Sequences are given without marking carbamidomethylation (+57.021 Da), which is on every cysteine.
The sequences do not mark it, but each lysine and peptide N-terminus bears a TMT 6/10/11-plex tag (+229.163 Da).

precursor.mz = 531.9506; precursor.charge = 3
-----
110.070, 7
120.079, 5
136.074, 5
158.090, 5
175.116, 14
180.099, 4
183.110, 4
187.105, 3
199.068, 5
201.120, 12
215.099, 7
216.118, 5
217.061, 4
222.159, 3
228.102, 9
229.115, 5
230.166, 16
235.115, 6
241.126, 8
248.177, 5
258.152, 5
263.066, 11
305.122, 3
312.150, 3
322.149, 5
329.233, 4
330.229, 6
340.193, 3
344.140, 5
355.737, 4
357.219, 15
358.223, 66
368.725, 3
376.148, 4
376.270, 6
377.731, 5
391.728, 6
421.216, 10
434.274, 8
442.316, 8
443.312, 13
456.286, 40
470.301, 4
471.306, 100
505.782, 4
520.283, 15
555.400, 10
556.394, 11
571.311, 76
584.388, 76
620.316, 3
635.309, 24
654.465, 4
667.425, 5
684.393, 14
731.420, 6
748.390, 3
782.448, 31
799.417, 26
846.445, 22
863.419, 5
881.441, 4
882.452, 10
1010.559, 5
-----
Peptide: QLLM[Oxidation]DLDVVM[Oxidation]R - 0.99
Modified residues: oxidation on M4 and oxidation on M10; Elemental formula: C65[13C]4H121N16[15N]O21S2; Calculated monoisotopic mass: 1592.8469 Da; Intensity explained: 81%; Bonds covered: 10 of 10; Source protein: Dual specificity mitogen-activated protein kinase kinase 4 (Map2k4, P47809); Location: 142-152; Organism: Mus musculus; Order not fixed by the main ion series: none
Marked peaks: y1-NH3 (158.09), y1 (175.12), int(DV-CO) (187.11), int(DL-CO) (201.12), int(DV) (215.10), int(DL) (229.12), cleaved tag (230.17), y2-CH4SO (258.15), int(M[Oxidation]D) (263.07), y2-NH3 (305.12), y2 (322.15), a1 (330.23), int(DLD) (344.14), y3-CH4SO (357.22), b1 (358.22), int(LM[Oxidation]D) (376.15), y3 (421.22), a2 (443.31), y4-CH4SO (456.29), b2 (471.31), y4 (520.28), a3 (556.39), y5-CH4SO (571.31), b3 (584.39), y5 (635.31), b4-CH4SO (667.43), y6-CH4SO (684.39), b4 (731.42), y6 (748.39), b5-CH4SO (782.45), y7-CH4SO (799.42), b5 (846.45), y7 (863.42), b7-CH4SO (1010.56)

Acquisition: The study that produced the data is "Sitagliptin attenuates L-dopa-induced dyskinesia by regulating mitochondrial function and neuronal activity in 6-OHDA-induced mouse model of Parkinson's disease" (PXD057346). The origin of the sample is Mus musculus. Sample conditions: run type: fraction series; material: striatum; mixed conditions: vehicle + L-dopa and sitagliptin + L-dopa; fraction: fraction 07. enzyme=trypsin. Fragmentation was carried out by HCD, with Orbitrap Exploris 240 as the instrument.